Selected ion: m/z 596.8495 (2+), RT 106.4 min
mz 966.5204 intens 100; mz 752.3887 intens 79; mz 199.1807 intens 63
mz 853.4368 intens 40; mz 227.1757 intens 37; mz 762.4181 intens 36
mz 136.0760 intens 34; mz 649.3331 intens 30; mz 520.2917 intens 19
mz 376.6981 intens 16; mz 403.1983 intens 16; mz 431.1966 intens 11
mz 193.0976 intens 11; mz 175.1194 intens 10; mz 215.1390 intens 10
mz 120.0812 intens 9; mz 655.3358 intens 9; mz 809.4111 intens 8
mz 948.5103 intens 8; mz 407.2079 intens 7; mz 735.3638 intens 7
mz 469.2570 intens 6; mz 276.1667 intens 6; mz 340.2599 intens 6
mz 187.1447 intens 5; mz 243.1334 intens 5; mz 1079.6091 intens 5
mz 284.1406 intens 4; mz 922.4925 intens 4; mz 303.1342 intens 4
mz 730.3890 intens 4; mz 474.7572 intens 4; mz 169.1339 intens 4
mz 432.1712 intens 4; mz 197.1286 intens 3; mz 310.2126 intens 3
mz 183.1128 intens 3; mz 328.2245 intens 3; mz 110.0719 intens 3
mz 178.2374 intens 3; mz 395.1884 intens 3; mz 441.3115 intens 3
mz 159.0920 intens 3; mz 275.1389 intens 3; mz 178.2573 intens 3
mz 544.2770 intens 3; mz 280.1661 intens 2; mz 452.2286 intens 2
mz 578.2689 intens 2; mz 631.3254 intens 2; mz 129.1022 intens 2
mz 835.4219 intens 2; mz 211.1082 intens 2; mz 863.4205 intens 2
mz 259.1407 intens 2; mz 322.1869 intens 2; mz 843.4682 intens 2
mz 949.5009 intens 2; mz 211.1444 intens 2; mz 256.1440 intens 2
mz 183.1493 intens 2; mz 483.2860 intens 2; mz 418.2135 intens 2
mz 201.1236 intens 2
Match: LILTPWFFR
Chance of being right: 99%
Chemical formula: C62H89N13O11; Monoisotopic mass: 1191.6805 Da; Precursor mass error: +3.3 ppm; Explained intensity: 64%; Backbone bonds with an ion: 8 of 8; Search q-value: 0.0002; Observed mass: 1191.684 Da; Termini: one end was not made by the enzyme; Order not shown by the fragments: none
Peak assignments: Imm-F at 120.0812, Imm-W at 159.0920, y1 at 175.1194, int. LT-CO at 187.1447, int. LT-H2O at 197.1286, a2 at 199.1807, int. LT at 215.1390, b2 at 227.1757, int. PW-CO at 256.1440, int. PW at 284.1406, int. ILT-H2O at 310.2126, y2 at 322.1869, int. ILT at 328.2245, b3 at 340.2599, y5++ at 376.6981, y6-H2O++ at 418.2135, b4 at 441.3115, y3-NH3 at 452.2286, y3 at 469.2570, y7-H2O++ at 474.7572, y4 at 655.3358, y5-NH3 at 735.3638, y5 at 752.3887, y6-H2O at 835.4219, y6 at 853.4368, y7-H2O at 948.5103, y7-NH3 at 949.5009, y7 at 966.5204, y8 at 1079.6091

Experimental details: Sample from Moorella thermoacetica ATCC 39073. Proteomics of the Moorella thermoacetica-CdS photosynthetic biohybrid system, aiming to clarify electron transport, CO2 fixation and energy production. Recorded for this sample: strain: ATCC 39073. The sample was digested using trypsin. Mass spectrometer Orbitrap Fusion Lumos, fragmentation HCD.